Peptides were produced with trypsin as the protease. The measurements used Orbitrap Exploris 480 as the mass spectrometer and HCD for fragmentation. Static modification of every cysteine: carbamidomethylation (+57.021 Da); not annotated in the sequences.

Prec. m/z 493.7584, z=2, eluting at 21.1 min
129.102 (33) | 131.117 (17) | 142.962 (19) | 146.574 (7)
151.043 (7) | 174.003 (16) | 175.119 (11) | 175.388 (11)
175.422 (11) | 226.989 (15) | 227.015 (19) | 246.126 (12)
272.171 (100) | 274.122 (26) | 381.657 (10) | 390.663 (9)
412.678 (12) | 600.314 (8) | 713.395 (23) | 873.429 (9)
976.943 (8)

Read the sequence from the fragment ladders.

Neutral mass 985.502 Da (precursor m/z 493.7584, 2+).

The y ladder begins at 19.018 (water plus a proton) and is read from the C-terminus:
y1 175.119: +156.101 = R
y2 272.171: +97.052 = P
y(n) 713.395: +441.224 = unidentified residues
y(n) 873.429: +160.034 = C(+57.02)
Step from the final y ion to the whole peptide (MH+): 113.08 = L/I

For the b series, read from the N-terminus and start from a proton (1.007):
b2 274.122: +273.115 = a mass that would fit C(+57.02) + L/I, or S + W
b(n) 600.314: +326.192 = unidentified residues
Taking water and the last b ion from MH+ leaves 368.18 = unidentified residues

b 600.314 plus y 272.171 differs from the neutral mass plus two protons by 115.03 = D

Sequence with mass gaps: LC<326.192>DPR. L is written for L/I.

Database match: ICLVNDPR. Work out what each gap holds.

326.192 = LVN (calculated 326.195)
Total: 985.502 Da calculated, 985.502 Da from the precursor.

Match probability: 99%
Ions assigned: 272.171 (y2); 274.122 (b2); 713.395 (y6); 246.126 (a2); 175.119 (y1); 873.429 (y7); 600.314 (b5)